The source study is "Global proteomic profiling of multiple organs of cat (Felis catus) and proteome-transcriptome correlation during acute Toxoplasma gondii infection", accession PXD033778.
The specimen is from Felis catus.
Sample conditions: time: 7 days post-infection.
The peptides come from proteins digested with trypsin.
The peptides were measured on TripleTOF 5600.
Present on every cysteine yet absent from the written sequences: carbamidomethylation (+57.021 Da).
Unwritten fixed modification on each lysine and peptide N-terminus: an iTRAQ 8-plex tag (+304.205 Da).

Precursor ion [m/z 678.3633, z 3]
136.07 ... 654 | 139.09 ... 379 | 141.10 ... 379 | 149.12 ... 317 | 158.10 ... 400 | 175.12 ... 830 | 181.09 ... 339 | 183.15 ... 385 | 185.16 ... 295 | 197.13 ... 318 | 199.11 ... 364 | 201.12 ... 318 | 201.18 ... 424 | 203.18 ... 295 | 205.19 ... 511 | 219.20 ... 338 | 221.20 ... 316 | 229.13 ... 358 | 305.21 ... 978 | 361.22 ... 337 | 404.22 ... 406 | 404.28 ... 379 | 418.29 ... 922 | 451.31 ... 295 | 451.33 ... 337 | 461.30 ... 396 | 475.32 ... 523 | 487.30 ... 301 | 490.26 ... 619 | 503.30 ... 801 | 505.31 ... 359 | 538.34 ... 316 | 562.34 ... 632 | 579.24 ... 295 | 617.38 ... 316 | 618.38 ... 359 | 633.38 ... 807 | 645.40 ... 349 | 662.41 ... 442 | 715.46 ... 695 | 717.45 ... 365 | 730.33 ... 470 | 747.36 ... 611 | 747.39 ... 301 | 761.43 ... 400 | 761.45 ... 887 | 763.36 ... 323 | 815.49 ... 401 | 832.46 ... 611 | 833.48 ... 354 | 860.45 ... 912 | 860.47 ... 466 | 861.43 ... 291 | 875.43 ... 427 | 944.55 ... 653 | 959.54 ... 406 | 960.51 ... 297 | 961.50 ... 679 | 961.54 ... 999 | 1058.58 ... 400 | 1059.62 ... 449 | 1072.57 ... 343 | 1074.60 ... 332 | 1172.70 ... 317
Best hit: LSGAQAELVLQEESVR
Confidence in the match: 99%
Chemical formula: C80[13C]7H149N24[15N]O30
Monoisotopic mass: 2032.1107 Da
Precursor mass error: -21.0 ppm
Explained intensity: 28%
Cleavages seen: 11 of 15
Residues whose order the peaks leave open: S2-G3, A6-E7, Q11-E12, S14-V15
Annotation:
136.07 ... 654 none | 139.09 ... 379 none | 141.10 ... 379 none | 149.12 ... 317 none | 158.10 ... 400 none | 175.12 ... 830 y1 | 181.09 ... 339 none | 183.15 ... 385 none | 185.16 ... 295 none | 197.13 ... 318 none | 199.11 ... 364 none | 201.12 ... 318 none | 201.18 ... 424 none | 203.18 ... 295 none | 205.19 ... 511 none | 219.20 ... 338 none | 221.20 ... 316 none | 229.13 ... 358 none | 305.21 ... 978 none | 361.22 ... 337 y3 | 404.22 ... 406 none | 404.28 ... 379 none | 418.29 ... 922 b1 | 451.31 ... 295 none | 451.33 ... 337 none | 461.30 ... 396 none | 475.32 ... 523 none | 487.30 ... 301 none | 490.26 ... 619 y4 | 503.30 ... 801 none | 505.31 ... 359 none | 538.34 ... 316 none | 562.34 ... 632 b3 | 579.24 ... 295 none | 617.38 ... 316 none | 618.38 ... 359 none | 633.38 ... 807 b4 | 645.40 ... 349 none | 662.41 ... 442 none | 715.46 ... 695 none | 717.45 ... 365 none | 730.33 ... 470 y6-NH3 | 747.36 ... 611 y6 | 747.39 ... 301 none | 761.43 ... 400 none | 761.45 ... 887 b5 | 763.36 ... 323 none | 815.49 ... 401 none | 832.46 ... 611 none | 833.48 ... 354 none | 860.45 ... 912 y7 | 860.47 ... 466 none | 861.43 ... 291 none | 875.43 ... 427 none | 944.55 ... 653 none | 959.54 ... 406 none | 960.51 ... 297 none | 961.50 ... 679 none | 961.54 ... 999 b7 | 1058.58 ... 400 none | 1059.62 ... 449 none | 1072.57 ... 343 none | 1074.60 ... 332 b8 | 1172.70 ... 317 none